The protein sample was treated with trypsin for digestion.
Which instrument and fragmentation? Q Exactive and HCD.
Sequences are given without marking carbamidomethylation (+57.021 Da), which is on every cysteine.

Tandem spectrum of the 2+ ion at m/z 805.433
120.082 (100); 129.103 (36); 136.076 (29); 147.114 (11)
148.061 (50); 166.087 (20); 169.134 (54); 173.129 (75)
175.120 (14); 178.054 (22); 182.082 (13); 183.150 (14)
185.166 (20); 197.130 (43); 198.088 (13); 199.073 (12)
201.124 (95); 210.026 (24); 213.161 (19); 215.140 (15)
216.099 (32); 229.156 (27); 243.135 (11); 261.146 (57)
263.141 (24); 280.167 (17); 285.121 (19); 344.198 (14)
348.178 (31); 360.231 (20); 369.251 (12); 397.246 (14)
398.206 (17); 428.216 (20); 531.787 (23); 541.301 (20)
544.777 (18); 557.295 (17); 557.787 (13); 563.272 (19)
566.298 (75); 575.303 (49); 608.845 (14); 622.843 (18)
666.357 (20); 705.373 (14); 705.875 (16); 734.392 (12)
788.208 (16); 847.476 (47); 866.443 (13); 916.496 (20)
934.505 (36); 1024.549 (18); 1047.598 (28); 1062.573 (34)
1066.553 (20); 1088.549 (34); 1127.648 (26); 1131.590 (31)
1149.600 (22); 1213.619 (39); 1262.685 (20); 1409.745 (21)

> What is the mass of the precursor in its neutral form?
1608.851 Da, the result of (m/z minus 1.00728) times 2.

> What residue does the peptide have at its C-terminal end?
E, that is, glutamate.

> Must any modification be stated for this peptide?
The answer is no.

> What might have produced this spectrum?
- LSPVFKDFLSQSLE: 0.99

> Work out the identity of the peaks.
* 120.082 = immonium F
* 201.124 = b2
* 173.129 = a2
* 261.146 = y2
* 169.134 = int PV-CO
* 148.061 = y1
* 197.130 = int PV
* 1213.619 = y10
* 934.505 = b8
* 216.099 = int SQ
* 348.178 = y3
* 1047.598 = b9
* 1409.745 = y12
* 1066.553 = y9
* 666.357 = b12-H2O++
* 1262.685 = b11
* 916.496 = b8-H2O
* 563.272 = y5
* 622.843 = b11-H2O++
* 280.167 = b3-H2O
* 705.875 = y12++ isotope
* 344.198 = int PVF
* 705.373 = y12++
* 397.246 = b4
* 198.088 = int SQ-H2O
* 369.251 = a4
* 734.392 = int PVFKDF
* 243.135 = y2-H2O